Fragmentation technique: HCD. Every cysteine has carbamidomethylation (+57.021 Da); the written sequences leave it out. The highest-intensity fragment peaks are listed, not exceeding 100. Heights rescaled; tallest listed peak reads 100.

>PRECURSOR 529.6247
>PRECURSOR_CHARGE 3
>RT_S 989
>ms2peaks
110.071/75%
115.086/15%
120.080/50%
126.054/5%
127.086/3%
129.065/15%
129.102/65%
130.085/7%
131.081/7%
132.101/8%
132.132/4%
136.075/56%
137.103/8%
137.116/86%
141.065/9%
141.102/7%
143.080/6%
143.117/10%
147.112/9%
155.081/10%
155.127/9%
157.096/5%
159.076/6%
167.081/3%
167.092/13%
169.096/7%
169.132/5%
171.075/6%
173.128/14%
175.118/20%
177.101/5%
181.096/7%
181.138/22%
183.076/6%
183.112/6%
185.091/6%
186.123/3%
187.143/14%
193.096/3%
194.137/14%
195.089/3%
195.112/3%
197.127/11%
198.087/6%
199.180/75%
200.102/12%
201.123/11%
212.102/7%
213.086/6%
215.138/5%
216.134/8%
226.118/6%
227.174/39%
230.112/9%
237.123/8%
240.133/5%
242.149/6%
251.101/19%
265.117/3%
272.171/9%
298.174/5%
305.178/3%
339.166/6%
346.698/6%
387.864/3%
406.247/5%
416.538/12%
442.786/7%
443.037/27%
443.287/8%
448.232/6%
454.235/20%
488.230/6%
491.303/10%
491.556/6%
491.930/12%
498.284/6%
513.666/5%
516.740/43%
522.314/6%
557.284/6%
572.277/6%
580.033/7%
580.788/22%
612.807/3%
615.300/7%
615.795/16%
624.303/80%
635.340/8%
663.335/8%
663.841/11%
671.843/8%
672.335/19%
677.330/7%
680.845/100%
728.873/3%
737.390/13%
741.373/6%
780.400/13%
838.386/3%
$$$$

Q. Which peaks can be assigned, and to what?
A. 175.118: y1 +R; 272.171: y2 +P; 488.230: y7²⁺; 516.740: y8²⁺ +G; 580.788: y9²⁺ +K; 624.303: y10²⁺ +S; 416.538: y10³⁺; 680.845: y11²⁺ +L; 454.235: y11³⁺; 737.390: y12²⁺ +L; 491.930: y12³⁺; 227.174: b2 +LL; 572.277: y9-NH3²⁺; 615.300: y10-H2O²⁺; 615.795: y10-NH3²⁺; 671.843: y11-H2O²⁺; 672.335: y11-NH3²⁺; 728.873: y12-NH3²⁺; 199.180: a2; 167.092: internal-GH-CO; 173.128: internal-LS-CO; 183.112: internal-LS-H2O; 186.123: internal-KG; 195.089: internal-GH; 201.123: internal-LS; 216.134: internal-SK; 110.071: Imm-H; 136.075: Imm-Y

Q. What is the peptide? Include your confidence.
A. LLLSKGHSCYRPR
Probability correct: 0.99